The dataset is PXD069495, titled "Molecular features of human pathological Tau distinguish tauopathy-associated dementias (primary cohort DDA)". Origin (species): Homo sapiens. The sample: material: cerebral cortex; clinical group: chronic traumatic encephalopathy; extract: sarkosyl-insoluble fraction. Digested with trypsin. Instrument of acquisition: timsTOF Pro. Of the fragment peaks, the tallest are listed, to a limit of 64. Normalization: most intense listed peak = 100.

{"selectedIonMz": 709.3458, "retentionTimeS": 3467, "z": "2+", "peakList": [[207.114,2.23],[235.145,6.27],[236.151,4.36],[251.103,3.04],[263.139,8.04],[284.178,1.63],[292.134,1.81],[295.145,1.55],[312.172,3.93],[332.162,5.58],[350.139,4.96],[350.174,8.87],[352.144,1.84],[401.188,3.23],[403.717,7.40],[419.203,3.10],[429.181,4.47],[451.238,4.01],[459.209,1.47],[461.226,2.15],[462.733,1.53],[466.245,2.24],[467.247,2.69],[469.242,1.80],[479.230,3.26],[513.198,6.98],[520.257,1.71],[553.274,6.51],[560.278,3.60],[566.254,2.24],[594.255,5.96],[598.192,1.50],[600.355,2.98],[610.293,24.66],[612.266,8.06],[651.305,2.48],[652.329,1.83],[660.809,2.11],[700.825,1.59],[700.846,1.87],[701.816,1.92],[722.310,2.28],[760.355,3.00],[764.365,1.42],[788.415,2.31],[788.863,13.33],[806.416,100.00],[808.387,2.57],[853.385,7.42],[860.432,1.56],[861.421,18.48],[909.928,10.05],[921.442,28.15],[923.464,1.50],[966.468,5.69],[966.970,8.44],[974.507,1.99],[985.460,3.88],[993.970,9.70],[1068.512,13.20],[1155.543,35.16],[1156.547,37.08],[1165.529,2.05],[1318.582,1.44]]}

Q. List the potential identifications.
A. VYSFDPVGSYQR
Estimated confidence: near certain, 99%

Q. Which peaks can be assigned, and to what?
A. y3 = 466.245, y4 = 553.274, y5 = 610.293, y7 = 806.416, y7²⁺ = 403.717, y8 = 921.442, y8²⁺ = 461.226, y9 = 1068.512, y10 = 1155.543, b2 = 263.139, b3 = 350.174, b5 = 612.266, b7 = 808.387, y7-H2O = 788.415, b3-H2O = 332.162, b4-H2O = 479.230, b5-H2O = 594.255, a2 = 235.145, precursor-NH3²⁺ = 700.825, YS internal = 251.103, YSFD internal = 513.198, y10+i = 1156.547

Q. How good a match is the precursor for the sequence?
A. We calculate m/z 709.3410, so the error is +6.8 ppm.

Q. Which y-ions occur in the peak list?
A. y3, y4, y5, y7, y8, y9 and y10.

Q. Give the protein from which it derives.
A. Proteasome subunit beta type-1 (PSMB1, P20618), residues 149 to 160.

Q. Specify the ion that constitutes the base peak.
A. The ion y7 accounts for m/z 806.416: the last 7 residues (PVGSYQR), charge 1+.